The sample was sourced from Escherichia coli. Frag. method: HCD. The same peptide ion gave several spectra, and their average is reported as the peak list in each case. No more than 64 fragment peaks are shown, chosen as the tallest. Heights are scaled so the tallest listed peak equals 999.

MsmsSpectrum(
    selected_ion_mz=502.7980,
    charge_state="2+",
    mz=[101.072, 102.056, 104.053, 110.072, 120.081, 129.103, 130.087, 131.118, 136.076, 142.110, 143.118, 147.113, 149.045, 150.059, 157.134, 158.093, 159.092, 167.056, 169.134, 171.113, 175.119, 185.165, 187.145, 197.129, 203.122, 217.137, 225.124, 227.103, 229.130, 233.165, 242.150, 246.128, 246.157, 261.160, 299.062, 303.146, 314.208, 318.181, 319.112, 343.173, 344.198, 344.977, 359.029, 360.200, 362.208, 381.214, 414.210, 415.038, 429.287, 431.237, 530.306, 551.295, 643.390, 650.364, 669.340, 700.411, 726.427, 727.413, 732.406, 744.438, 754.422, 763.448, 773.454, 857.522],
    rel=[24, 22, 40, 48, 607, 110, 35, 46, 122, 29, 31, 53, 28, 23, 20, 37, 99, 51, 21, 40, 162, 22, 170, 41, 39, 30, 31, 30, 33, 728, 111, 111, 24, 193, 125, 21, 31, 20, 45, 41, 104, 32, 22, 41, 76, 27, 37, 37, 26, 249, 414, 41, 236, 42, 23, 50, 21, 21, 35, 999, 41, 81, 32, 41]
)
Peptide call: FITLVANAR, secure
Modifications: none
Calculated mass: 1003.5815 Da
Explained intensity: 67%
Bond coverage: 8 of 8
What each peak is: Imm-F at 120.081, internal VA-CO at 143.118, y1-NH3 at 158.093, internal VA at 171.113, y1 at 175.119, y2-NH3 at 229.130, a2 at 233.165, y2 at 246.157, b2 at 261.160, internal TLV at 314.208, y3-NH3 at 343.173, b3-H2O at 344.198, y3 at 360.200, b3 at 362.208, y4-NH3 at 414.210, y4 at 431.237, y5 at 530.306, y6 at 643.390, y7-H2O at 726.427, y7-NH3 at 727.413, y7 at 744.438, y8 at 857.522